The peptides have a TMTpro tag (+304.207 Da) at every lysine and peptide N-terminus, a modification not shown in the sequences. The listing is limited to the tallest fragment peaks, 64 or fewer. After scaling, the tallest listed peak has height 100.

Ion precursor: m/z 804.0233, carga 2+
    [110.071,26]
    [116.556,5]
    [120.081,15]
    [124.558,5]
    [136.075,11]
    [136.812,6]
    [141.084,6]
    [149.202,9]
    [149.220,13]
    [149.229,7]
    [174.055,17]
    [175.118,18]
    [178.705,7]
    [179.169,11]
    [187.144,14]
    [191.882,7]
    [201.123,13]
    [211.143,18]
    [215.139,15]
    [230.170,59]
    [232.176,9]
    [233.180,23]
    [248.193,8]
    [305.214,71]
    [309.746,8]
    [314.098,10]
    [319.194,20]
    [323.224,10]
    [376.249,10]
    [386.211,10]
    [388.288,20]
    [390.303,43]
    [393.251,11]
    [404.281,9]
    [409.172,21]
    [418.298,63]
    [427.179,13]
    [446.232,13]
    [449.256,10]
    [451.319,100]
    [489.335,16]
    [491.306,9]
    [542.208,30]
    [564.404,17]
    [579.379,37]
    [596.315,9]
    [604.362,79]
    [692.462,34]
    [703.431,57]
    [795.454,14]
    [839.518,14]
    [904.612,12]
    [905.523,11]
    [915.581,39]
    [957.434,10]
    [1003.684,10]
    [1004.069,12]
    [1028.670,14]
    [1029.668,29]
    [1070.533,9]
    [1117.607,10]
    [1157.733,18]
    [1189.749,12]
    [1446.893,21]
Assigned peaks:
451.32,y1
579.38,y2
692.46,y3
904.61,y5
1003.68,y6
1189.75,y8
418.30,b1
489.34,b2
604.36,b3
703.43,b4
915.58,b6
1028.67,b7
390.30,a1
305.21,tag ion
Rank 1: IADVVLLQK (confidence 99%)
Modified residues: only the fixed ones; Calculated mass: 1606.0315 Da; Precursor mass error: +0.4 ppm; Explained intensity: 46%; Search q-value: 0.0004; From protein: Inositol 1,4,5-trisphosphate-gated calcium channel ITPR3 (Itpr3, P70227); Position in protein: 84-92; Neutral mass: 1606.032 Da; Order not fixed by the main ion series: V5-L6

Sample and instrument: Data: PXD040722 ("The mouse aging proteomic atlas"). Sample from Mus musculus. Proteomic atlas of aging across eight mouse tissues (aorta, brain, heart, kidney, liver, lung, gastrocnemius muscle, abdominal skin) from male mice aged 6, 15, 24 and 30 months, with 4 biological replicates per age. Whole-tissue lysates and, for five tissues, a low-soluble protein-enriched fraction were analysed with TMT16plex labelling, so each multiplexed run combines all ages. Sample conditions: strain: C57BL/6J; genotype: wild type; mixed in run: ages 6, 15, 24 and 30 months. Protease: trypsin. Instrument | Orbitrap Fusion Lumos.